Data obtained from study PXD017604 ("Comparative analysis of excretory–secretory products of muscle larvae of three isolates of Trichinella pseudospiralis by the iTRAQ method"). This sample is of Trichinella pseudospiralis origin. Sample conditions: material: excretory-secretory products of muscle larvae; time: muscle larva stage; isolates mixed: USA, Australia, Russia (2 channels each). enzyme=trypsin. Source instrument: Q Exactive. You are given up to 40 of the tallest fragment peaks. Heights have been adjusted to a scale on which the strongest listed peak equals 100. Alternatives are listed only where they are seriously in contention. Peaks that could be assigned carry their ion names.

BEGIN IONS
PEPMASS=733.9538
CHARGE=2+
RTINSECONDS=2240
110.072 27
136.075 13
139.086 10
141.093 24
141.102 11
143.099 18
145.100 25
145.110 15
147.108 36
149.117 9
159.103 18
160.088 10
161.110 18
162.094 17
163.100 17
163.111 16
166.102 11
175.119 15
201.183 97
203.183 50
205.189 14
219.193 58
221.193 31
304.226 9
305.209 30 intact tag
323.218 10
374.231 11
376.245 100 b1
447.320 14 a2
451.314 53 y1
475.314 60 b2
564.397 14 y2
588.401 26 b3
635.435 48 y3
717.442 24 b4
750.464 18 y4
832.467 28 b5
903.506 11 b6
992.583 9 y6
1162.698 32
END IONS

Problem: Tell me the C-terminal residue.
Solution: Lysine, symbol K.

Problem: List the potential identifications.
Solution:
- [iTRAQ8plex]-AVLEN[Deamidated]ALK[iTRAQ8plex] | very strong, 99%